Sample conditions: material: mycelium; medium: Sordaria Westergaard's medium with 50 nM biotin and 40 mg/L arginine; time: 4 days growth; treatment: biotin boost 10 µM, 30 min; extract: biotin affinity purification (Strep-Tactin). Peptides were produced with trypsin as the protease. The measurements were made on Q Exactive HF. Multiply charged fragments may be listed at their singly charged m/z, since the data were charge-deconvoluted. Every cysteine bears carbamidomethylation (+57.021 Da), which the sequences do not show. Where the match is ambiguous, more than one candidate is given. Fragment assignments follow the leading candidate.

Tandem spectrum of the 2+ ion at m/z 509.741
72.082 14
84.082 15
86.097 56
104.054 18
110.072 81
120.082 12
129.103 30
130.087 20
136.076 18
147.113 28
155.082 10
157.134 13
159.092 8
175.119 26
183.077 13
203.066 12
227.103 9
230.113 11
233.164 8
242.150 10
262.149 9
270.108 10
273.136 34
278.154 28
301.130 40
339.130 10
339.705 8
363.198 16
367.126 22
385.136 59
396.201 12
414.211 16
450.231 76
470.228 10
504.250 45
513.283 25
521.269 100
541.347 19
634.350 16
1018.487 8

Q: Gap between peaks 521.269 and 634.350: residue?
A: The difference is 113.081, which corresponds to leucine or isoleucine (L/I), residue mass 113.084.

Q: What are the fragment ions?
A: 175.119 is y1 +R; 262.149 is y2 +S; 363.198 is y3 +T; 450.231 is y4 +S; 521.269 is y5 +A; 634.350 is y6 +L; 183.077 is b2 +[-17.0265]-QA; 270.108 is b3 +S; 385.136 is b4 +D; 504.250 is y5-NH3; 367.126 is b4-H2O; 155.082 is a2; 1018.487 is prec; 203.066 is int SD; 86.097 is immonium L/I

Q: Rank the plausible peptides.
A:
#1 [-17.0265]-QASDLASTSR [0.99]

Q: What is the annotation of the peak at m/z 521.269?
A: m/z 521.269 is labelled y5, which refers to the last 5 residues (ASTSR), charge 1+.

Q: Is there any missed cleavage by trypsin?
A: The peptide contains none.

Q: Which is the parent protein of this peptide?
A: PCI domain-containing protein (SMACR_04308, A0A8S9A2G9), residues 47 to 56.